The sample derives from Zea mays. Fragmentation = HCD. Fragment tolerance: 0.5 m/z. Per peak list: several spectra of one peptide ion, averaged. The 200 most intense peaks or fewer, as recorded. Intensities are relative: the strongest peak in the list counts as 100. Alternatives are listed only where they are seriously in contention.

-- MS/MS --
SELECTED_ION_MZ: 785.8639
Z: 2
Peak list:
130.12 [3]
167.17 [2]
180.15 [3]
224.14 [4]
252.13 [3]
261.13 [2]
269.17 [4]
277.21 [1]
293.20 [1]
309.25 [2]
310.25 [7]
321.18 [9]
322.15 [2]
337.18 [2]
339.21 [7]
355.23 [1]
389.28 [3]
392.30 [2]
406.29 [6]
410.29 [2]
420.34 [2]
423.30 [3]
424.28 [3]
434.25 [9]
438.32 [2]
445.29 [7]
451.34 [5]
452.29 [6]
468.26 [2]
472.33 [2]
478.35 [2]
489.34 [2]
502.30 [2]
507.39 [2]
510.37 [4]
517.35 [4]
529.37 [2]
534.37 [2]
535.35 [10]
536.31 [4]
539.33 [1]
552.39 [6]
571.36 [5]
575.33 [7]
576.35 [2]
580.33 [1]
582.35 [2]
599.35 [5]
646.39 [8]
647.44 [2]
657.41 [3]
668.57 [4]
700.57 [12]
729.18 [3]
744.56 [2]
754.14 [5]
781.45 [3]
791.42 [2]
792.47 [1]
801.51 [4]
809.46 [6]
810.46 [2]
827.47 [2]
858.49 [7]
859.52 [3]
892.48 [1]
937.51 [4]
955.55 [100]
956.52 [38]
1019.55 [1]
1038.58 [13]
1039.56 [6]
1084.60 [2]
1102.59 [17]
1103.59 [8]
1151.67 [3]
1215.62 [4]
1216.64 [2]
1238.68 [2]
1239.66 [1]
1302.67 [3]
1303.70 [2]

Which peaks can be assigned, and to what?
- y9, 955.55
- y9 13C, 956.52
- y10, 1102.59
- y13²⁺, 700.57
- y10 13C, 1103.59
- b4-NH3, 339.21
- y8, 858.49
- y2, 310.25
- b9-H2O, 809.46
- b5-NH3, 452.29
- b6-NH3, 599.35
- b5-H2O, 451.34
- y4, 510.37
- y9-H2O, 937.51
- y7, 801.51
- b3, 269.17
- y11, 1215.62
- b3-NH3, 252.13
- y8 13C, 859.52
- y5, 657.41
- y12, 1302.67
- y1-NH3, 130.12
- b9, 827.47
- y11 13C, 1216.64
- y6, 744.56
- y9²⁺, 478.35
- y10-H2O, 1084.60
- y12 13C, 1303.70

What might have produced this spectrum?
NGPSLM[Oxidation]PGGSFEAYK (high, 99%)

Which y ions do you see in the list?
y2, y4, y5, y6, y7, y8, y9, y10, y11, y12 and y13.